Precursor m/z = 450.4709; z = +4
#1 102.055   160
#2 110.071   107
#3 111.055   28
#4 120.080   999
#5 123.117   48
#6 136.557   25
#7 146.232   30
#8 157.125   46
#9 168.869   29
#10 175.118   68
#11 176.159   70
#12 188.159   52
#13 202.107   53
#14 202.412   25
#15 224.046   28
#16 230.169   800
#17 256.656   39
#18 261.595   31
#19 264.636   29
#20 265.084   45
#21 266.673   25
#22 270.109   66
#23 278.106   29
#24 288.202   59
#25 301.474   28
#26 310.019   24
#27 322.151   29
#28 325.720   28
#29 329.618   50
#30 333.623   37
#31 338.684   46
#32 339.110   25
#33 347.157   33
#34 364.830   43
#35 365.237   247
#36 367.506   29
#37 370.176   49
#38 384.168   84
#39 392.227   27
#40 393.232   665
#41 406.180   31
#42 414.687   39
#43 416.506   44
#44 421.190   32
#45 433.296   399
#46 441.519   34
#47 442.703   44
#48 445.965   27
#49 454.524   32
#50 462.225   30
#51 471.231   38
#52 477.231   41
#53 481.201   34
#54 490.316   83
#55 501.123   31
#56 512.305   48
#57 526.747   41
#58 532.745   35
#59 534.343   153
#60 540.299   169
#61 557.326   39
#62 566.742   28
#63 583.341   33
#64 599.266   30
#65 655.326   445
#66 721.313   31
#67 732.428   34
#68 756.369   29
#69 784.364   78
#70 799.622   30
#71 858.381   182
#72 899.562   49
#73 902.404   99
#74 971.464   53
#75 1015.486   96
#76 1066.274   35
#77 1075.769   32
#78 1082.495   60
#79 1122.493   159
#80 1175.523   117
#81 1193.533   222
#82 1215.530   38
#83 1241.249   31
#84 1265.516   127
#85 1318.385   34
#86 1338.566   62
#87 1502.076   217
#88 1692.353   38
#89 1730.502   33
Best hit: (tmt)-YFDEISQDTGK(tmt) and a potassium ion in place of a proton (+37.956 Da), position not fixed by the fragments, high
Protein: Eukaryotic peptide chain release factor subunit 1 (NEMVEDRAFT_v1g185421, A7S428); Residues: 291-301; Species: Nematostella vectensis; Observed mass: 1797.854 Da
Annotation: 433.296 y2; 534.343 y3; 902.404 y6; 1015.486 y7; 393.232 b1; 540.299 b2; 655.326 b3; 784.364 b4; 1265.516 b8; 442.703 y6-H2O^2; 365.237 a1; 512.305 a2; 756.369 a4; 445.965 precursor-H2O^4; 102.055 immonium E; 120.080 immonium F; 230.169 cleaved tag

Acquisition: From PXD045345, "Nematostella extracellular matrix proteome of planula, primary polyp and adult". Sampled organism(s): Nematostella vectensis. The sample: material: decellularized mesoglea (extracellular matrix). The protease used was trypsin. The mass spectrometer used for acquisition was Q Exactive.